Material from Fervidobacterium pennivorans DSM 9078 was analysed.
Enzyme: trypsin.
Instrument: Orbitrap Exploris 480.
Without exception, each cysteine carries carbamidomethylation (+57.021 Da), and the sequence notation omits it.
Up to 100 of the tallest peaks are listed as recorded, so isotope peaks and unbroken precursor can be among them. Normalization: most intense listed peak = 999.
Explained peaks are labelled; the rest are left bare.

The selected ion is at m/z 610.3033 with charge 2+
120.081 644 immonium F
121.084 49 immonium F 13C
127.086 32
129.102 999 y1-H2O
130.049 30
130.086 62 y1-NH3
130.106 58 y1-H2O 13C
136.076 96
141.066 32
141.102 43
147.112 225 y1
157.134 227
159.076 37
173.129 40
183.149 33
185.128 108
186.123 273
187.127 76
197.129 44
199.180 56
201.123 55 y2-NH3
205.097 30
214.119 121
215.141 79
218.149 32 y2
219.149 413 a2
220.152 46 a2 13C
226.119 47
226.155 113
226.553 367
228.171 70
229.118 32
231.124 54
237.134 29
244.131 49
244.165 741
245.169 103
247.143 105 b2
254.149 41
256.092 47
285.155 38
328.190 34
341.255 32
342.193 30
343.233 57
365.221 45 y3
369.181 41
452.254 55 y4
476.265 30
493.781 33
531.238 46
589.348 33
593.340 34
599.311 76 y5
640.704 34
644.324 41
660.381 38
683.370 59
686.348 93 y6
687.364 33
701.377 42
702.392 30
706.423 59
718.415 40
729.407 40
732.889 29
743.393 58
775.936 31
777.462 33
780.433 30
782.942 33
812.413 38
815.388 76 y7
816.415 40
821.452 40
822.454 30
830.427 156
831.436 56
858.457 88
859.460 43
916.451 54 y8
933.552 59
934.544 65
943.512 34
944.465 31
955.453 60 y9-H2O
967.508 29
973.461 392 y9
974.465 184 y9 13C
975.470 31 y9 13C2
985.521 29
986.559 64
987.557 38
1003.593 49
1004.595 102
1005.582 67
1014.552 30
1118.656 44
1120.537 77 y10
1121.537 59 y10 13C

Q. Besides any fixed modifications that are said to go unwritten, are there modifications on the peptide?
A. Nope.

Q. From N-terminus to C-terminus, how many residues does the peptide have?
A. It contains 11 residues.

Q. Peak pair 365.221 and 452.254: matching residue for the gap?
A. A gap of 87.033 fits serine (S), residue mass 87.032.

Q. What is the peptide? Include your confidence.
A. {"VFGTESFSFAK": 0.99}